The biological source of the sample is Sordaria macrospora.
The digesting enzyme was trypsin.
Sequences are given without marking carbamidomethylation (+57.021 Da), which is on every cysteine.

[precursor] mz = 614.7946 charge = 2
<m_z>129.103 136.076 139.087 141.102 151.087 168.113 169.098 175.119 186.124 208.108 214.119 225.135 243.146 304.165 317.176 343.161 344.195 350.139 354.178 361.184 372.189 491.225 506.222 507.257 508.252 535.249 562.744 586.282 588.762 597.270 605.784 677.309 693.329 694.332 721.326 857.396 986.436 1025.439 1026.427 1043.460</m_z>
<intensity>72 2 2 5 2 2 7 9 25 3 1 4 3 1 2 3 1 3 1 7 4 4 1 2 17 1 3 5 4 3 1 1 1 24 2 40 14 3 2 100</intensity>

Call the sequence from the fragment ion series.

Precursor m/z 614.7946, charge 2+, neutral mass 1227.575 Da.

y series from the C-terminal end, starting value H2O + H+ (19.018):
y1 175.119: +156.101 = R
y2 304.165: +129.046 = E
y3 361.184: +57.019 = G
y4 508.252: +147.068 = F
y5 694.332: +186.080 = W
y6 857.396: +163.064 = Y
y7 986.436: +129.040 = E
y8 1043.460: +57.024 = G
The gap from the last y ion to the whole peptide (MH+) is 185.12, which corresponds to a mass that would fit G + K

We read the b series from the N-terminus, starting from a proton (1.007):
b2 186.124: +185.117 = a mass that would fit G + K
b3 243.146: +57.022 = G
b4 372.189: +129.043 = E
b5 535.249: +163.060 = Y
b6 721.326: +186.077 = W

These singly charged ions give only part of the sequence: [gap 185.117]GEYWFGER.

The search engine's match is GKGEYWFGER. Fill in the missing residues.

185.117: GK, 185.116 by calculation
Total: 1227.567 Da calculated, 1227.575 Da from the precursor.

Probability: 0.90
Interpreted peaks:
175.119 → y1
304.165 → y2
361.184 → y3
508.252 → y4
694.332 → y5
857.396 → y6
986.436 → y7
1043.460 → y8
586.282 → y9++
186.124 → b2
243.146 → b3
372.189 → b4
535.249 → b5
721.326 → b6
491.225 → y4-NH3
677.309 → y5-NH3
1026.427 → y8-NH3
168.113 → b2-H2O
169.098 → b2-NH3
225.135 → b3-H2O
354.178 → b4-H2O
344.195 → a4
507.257 → a5
605.784 → p-H2O++
136.076 → immonium Y